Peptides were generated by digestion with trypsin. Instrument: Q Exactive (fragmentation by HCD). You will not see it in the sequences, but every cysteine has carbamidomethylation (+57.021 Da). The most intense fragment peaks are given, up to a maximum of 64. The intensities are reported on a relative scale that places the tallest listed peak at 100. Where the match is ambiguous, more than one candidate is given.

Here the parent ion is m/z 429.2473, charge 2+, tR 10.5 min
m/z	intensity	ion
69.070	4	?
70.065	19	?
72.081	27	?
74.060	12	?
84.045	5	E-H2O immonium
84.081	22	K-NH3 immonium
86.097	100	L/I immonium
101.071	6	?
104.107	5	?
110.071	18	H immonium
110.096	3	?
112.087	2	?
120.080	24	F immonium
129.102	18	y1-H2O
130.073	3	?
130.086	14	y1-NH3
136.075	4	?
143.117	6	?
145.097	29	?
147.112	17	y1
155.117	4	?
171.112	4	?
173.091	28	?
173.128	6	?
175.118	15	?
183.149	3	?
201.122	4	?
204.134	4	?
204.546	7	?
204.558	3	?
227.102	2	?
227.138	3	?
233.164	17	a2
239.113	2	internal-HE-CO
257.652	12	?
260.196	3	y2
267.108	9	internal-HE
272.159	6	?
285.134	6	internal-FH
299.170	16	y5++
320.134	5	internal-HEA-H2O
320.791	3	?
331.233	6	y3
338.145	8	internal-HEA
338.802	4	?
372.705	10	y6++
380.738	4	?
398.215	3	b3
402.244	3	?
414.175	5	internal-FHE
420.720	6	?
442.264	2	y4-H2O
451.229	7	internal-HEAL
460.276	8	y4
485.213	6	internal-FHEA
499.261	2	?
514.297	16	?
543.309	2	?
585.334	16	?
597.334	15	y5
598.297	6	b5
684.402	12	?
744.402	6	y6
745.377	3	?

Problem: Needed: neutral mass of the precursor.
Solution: Taking the proton mass 1.00728 off the m/z and then multiplying by 2 gives 856.480 Da.

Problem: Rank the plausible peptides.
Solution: IFHEALK (0.99)
Likely also present: TAVAPIER [z=2] - 173.091 = b2; 175.118 = y1; 272.159 = b3; 514.297 = y4; 585.334 = y5; 684.402 = y6